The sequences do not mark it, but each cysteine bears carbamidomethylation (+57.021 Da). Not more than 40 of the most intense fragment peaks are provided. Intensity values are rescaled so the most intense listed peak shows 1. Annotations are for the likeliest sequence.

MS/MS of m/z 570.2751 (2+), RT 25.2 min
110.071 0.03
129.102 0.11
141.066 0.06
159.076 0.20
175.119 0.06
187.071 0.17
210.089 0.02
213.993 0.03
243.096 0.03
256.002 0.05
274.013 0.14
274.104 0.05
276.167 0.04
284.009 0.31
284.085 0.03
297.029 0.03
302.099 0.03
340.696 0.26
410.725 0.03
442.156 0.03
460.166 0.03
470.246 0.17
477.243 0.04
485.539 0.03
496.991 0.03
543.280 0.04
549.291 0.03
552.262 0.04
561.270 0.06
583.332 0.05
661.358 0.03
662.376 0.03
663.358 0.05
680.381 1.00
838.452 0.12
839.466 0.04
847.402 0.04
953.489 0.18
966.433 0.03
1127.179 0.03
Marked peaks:
175.119: y1 +R
276.167: y2 +T
470.246: y4 +GH
583.332: y5 +L
680.381: y6 +P
340.696: y6²⁺
838.452: y8 +GT
953.489: y9 +D
477.243: y9²⁺
187.071: b2 +GE
302.099: b3 +D
460.166: b5 +GT
662.376: y6-H2O
663.358: y6-NH3
410.725: y8-H2O²⁺
284.085: b3-H2O
442.156: b5-H2O
159.076: a2
274.104: a3
561.270: precursor-H2O²⁺
110.071: imm H
Peptide: GEDGTPLGHTR (very high, 99%)
Calculated mass: 1138.5367 Da; Mass error: -0.9 ppm; From protein: WD repeat-containing protein 53 (WDR53, Q7Z5U6); Residues: 37-47; Precursor neutral mass: 1138.536 Da

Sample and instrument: The sample analysed here came from Homo sapiens. Frag. method: HCD.